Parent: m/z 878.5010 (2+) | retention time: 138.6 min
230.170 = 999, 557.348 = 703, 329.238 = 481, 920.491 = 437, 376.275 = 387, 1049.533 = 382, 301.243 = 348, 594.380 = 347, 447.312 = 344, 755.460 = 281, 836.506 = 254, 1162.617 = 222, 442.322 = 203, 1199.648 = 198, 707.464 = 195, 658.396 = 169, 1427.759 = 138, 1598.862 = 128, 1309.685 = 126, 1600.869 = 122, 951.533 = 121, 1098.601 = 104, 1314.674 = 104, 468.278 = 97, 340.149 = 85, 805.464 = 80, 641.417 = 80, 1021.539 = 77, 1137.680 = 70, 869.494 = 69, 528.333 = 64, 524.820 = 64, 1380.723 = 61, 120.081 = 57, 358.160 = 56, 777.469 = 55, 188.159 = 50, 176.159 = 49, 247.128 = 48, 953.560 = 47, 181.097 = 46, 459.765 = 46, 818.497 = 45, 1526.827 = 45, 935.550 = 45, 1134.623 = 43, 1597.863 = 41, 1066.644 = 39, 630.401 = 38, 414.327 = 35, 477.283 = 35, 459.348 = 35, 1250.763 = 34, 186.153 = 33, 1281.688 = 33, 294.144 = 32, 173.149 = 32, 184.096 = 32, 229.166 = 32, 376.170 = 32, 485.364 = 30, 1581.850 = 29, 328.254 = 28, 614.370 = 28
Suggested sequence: (tmt)-VLDTFDELFAK(tmt) (confidence 0.99)
Modified residues: a TMT 6/10/11-plex tag on the N-terminus and a TMT 6/10/11-plex tag on K11
Elemental formula: C77[13C]8H132N14[15N]2O23
Calculated monoisotopic mass: 1754.9860 Da
Precursor error: +0.8 ppm
Explained intensity: 80%
Bond coverage: 10 of 10
From protein: Muscle-specific protein 300 kDa (Msp300, M9MRD1)
Protein positions: 5115-5125
Organism: Drosophila melanogaster
Annotated peaks:
| m/z | ion |
|---|---|
| 120.081 | imm. F |
| 230.170 | intact tag |
| 301.243 | a(1) |
| 329.238 | b(1) |
| 340.149 | DEL-H2O internal |
| 358.160 | DEL internal |
| 376.275 | y(1) |
| 414.327 | a(2) |
| 442.322 | b(2) |
| 447.312 | y(2) |
| 557.348 | b(3) |
| 594.380 | y(3) |
| 630.401 | a(4) |
| 658.396 | b(4) |
| 707.464 | y(4) |
| 777.469 | a(5) |
| 805.464 | b(5) |
| 818.497 | y(5)-H2O |
| 836.506 | y(5) |
| 869.494 | precursor-H2O²⁺ |
| 920.491 | b(6) |
| 951.533 | y(6) |
| 1021.539 | a(7) |
| 1049.533 | b(7) |
| 1098.601 | y(7) |
| 1134.623 | a(8) |
| 1162.617 | b(8) |
| 1199.648 | y(8) |
| 1281.688 | a(9) |
| 1309.685 | b(9) |
| 1314.674 | y(9) |
| 1380.723 | b(10) |
| 1427.759 | y(10) |

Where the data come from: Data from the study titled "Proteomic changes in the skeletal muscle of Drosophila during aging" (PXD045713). In terms of species, the sample is from Drosophila melanogaster. Sample details: run type: fraction series; strain: w1118; material: thorax (skeletal muscle), male; mixed conditions: age 1 week and 8 weeks; fraction: 1. The proteins had been digested by trypsin. Measured on Orbitrap Fusion (HCD).